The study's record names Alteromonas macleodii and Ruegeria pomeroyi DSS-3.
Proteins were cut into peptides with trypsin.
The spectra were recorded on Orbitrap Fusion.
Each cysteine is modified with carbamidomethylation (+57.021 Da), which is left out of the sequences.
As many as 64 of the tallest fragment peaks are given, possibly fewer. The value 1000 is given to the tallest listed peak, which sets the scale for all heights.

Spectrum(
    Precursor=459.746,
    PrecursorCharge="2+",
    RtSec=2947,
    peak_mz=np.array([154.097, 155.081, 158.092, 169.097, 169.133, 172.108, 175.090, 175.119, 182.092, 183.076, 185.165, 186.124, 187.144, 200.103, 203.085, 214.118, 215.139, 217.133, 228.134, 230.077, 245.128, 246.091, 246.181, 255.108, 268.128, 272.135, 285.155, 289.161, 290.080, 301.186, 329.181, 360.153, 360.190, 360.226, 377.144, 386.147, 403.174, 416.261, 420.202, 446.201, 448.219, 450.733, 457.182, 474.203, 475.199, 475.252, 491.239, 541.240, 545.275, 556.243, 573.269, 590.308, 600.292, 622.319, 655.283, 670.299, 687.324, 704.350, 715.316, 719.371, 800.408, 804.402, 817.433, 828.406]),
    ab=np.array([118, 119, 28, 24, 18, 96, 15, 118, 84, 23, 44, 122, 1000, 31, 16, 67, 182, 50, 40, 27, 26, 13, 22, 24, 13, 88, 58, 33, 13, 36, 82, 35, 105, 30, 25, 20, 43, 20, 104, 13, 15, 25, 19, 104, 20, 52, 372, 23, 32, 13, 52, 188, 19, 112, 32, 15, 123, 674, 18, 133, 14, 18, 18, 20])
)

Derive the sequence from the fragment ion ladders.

Precursor record: m/z 459.746 | charge 2+ | neutral mass 917.477 Da.

With water plus a proton (19.018) as the starting point, the y ladder from the C-terminus reads:
y1 175.119: +156.101 = R
y2 289.161: +114.042 = N
y3 420.202: +131.041 = M
y4 491.239: +71.037 = A
y5 590.308: +99.069 = V
y6 704.350: +114.042 = N
y7 817.433: +113.083 = L/I
What is left from the last y ion to MH+: 101.05 = T

b ladder, read from the N-terminal end, beginning with a proton (1.007):
b2 215.139: +214.132 = a gap consistent with L/I + T
b3 329.181: +114.042 = N

The peptide TLNVAMNR is the match, with a theoretical mass of 917.475 Da. The mass differences alone cannot distinguish L from I.

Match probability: 0.99
Peak labels: y1-NH3+ 158.092; int(AM-CO) 175.090; y1+ 175.119; int(NV-CO) 186.124; a2+ 187.144; int(AM) 203.085; int(NV) 214.118; b2+ 215.139; int(LN) 228.134; int(MN) 246.091; y2-NH3+ 272.135; int(NVA) 285.155; y2+ 289.161; a3+ 301.186; b3+ 329.181; y3-NH3+ 403.174; y3+ 420.202; y4+ 491.239; y5+ 590.308; y6-NH3+ 687.324; y6+ 704.350; y7-NH3+ 800.408; y7+ 817.433
Further peaks fit a co-eluting peptide: QAPFDNVK (2+), giving b2+ 200.103; y2+ 246.181; y3+ 360.226; y4+ 475.252; y5+ 622.319; y6+ 719.371